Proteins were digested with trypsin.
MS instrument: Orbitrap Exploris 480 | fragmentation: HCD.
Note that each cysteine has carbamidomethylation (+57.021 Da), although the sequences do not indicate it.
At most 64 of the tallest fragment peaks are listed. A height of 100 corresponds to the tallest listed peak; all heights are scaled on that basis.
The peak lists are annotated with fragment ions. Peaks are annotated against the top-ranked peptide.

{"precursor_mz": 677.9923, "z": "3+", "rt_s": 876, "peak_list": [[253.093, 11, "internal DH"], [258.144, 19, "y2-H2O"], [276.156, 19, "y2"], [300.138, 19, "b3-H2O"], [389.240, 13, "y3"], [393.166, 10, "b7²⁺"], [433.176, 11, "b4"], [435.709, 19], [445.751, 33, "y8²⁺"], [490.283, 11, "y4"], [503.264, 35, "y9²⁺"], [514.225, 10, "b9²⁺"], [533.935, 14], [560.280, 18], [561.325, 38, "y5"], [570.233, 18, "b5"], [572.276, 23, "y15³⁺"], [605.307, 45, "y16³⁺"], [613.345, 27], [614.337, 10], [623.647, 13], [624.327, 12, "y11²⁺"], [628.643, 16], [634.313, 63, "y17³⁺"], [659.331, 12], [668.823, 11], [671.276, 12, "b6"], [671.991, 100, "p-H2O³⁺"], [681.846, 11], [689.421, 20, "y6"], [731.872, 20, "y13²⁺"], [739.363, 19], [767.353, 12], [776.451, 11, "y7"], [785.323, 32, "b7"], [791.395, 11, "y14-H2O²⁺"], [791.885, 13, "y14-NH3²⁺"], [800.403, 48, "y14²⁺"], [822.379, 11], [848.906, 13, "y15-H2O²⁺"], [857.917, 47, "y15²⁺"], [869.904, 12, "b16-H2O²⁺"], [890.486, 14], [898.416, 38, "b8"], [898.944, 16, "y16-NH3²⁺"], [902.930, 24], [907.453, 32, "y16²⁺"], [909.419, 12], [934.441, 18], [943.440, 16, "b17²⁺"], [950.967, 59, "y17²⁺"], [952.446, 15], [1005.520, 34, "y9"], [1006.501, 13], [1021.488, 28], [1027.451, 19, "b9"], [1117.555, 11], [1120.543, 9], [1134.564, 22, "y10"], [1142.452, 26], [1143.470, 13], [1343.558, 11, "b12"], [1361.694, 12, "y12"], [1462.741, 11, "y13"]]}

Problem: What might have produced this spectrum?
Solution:
1) MSVDHTNIEDNSKATLEK | 0.99